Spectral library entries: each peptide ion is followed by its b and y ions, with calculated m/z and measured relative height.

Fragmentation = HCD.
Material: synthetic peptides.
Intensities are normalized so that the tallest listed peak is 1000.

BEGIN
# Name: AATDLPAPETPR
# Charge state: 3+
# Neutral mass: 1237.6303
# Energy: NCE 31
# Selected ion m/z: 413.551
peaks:
143.0815:392[b2] 175.1190:1000[y1] 244.1292:101[b3]
272.1717:232[y2] 300.1610:262[y5 2+] 359.1561:338[b4]
373.2194:124[y3] 472.2402:430[b5] 502.2620:170[y4]
569.2930:102[b6] 599.3148:853[y5] 670.3519:95[y6]
767.4046:168[y7]
END

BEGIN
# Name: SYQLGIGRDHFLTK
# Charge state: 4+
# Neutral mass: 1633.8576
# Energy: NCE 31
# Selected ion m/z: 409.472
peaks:
147.1128:485[y1] 248.1605:517[y2] 251.1026:182[b2]
254.6601:39[y4 2+] 323.1896:15[y5 2+] 361.2445:155[y3]
362.8733:34[y9 3+] 379.1612:43[b3] 381.8805:175[y10 3+]
419.5752:65[y11 3+] 487.2643:488[y8 2+] 495.7538:18[b9 2+]
508.3130:123[y4] 543.8063:134[y9 2+] 572.3171:1000[y10 2+]
628.8591:260[y11 2+] 645.3719:76[y5] 692.8884:35[y12 2+]
760.3988:19[y6] 973.5214:17[y8]
END

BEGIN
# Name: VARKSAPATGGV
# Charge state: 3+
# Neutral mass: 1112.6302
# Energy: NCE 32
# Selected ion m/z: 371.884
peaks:
118.0863:1000[y1] 171.1128:66[b2] 175.1077:495[y2]
232.1292:39[y3] 307.1927:88[b6 2+] 327.2139:135[b3]
355.7190:118[b7 2+] 391.2376:123[b8 2+] 441.7614:47[b9 2+]
455.3089:36[b4] 470.2722:117[b10 2+] 498.7829:144[b11 2+]
542.3409:50[b5] 613.3780:458[b6] 710.4308:49[b7]
781.4679:91[b8]
END